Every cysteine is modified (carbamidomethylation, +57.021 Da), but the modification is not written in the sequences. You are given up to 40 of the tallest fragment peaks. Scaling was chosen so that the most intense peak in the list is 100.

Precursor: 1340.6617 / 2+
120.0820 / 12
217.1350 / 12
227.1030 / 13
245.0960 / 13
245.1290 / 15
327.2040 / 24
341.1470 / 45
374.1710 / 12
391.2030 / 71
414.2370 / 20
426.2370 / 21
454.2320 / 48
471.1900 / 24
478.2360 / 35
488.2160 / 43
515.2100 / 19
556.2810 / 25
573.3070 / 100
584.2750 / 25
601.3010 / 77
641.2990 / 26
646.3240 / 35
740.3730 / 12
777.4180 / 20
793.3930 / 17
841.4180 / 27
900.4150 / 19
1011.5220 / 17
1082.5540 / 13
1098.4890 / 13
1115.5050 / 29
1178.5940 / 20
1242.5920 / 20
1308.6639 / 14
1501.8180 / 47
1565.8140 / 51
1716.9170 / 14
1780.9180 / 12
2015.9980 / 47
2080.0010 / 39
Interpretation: FPENLPSDSGAPLLCAGITVYSPM[Oxidation]K
How sure: very high, 99%
Other possibilities: -
PTMs: oxidation on M24; Molecular formula: C119H186N28O38S2; Calculated mass: 2679.2924 Da; Mass error: +6.1 ppm; Matched intensity: 87%; Bonds covered: 14 of 24; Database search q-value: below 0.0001; Protein match: Probable cinnamyl alcohol dehydrogenase 9 (CAD9, P42734); Location: 152-176; Observed mass: 2679.309 Da
Peak assignments:
573.31 a5
601.30 b5
391.20 y3
1565.81 y14
454.23 int. PENL
1501.82 y14-CH4SO
341.15 int. PEN
488.22 b4
2080.00 y20
478.24 y4
1115.51 b11
841.42 y7
641.30 y5
584.28 b5-NH3
327.20 y3-CH4SO
471.19 b4-NH3
414.24 y4-CH4SO
777.42 y7-CH4SO
1242.59 y11
1178.59 y11-CH4SO
515.21 int. PSDSGA
900.42 b8
1011.52 y9
245.13 b2
1308.66 precursor-CH4SO++
1716.92 y17-CH4SO
227.10 int. PE
245.10 int. PM[Oxidation]
1082.55 y10
1098.49 b11-NH3
217.14 a2
374.17 b3
1780.92 y17
120.08 imm(F)
740.37 y6

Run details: In terms of species, the sample is from Arabidopsis thaliana. Sample conditions: strain: Col-0; genotype: wild type; material: seedlings (cotyledons); treatment: lincomycin; time: 6 days after sowing; extract: soluble protein fraction. Cleaved with trypsin. Recorded on Q Exactive.